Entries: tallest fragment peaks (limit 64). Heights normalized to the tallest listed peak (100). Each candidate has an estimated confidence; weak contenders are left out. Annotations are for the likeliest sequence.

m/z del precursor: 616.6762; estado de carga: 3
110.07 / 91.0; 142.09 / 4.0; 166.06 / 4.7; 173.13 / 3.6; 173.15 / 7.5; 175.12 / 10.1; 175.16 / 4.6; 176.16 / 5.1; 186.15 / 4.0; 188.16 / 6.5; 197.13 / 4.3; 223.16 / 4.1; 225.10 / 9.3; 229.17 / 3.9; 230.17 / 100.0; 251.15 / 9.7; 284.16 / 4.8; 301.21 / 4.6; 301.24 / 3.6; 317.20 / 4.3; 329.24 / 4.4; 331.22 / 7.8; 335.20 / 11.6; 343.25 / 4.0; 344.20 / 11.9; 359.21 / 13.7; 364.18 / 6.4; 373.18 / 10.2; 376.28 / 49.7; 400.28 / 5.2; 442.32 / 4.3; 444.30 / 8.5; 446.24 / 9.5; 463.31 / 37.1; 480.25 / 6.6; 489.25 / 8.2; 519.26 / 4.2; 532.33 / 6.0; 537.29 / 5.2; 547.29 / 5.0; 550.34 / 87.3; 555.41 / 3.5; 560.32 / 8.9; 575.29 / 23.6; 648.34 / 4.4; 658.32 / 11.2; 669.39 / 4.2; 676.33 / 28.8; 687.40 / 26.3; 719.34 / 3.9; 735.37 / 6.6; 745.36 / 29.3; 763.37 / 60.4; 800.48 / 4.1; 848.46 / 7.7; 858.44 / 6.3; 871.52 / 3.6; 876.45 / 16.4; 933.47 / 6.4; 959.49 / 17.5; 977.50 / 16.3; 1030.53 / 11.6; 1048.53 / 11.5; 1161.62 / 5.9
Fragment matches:
- 376.28: y1
- 463.31: y2
- 550.34: y3
- 687.40: y4
- 344.20: y4²⁺
- 800.48: y5
- 871.52: y6
- 359.21: b1
- 446.24: b2
- 575.29: b3
- 676.33: b4
- 763.37: b5
- 876.45: b6
- 977.50: b7
- 1048.53: b8
- 1161.62: b9
- 223.16: y2-H2O²⁺
- 532.33: y3-H2O
- 669.39: y4-H2O
- 335.20: y4-H2O²⁺
- 658.32: b4-H2O
- 745.36: b5-H2O
- 858.44: b6-H2O
- 959.49: b7-H2O
- 1030.53: b8-H2O
- 331.22: a1
- 547.29: a3
- 648.34: a4
- 735.37: a5
- 848.46: a6
- 225.10: internal HS
- 251.15: internal LH
- 110.07: imm(H)
- 230.17: tag ion
Possible sequences: {"[TMT6plex]-ESETSITALHSSK[TMT6plex]": 0.99}
Modified residues: a TMT 6/10/11-plex tag on the N-terminus and a TMT 6/10/11-plex tag on K13
Theoretical neutral mass: 1847.0042 Da
Mass error: +1.4 ppm
Matched intensity: 82%
Species: Pisum sativum

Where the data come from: The sample material stems from Lathyrus oleraceus subsp. oleraceus. Conditions of this sample: material: seed protein isolate. Proteins were proteolysed with trypsin. The instrument was Q Exactive, and the fragmentation method was HCD.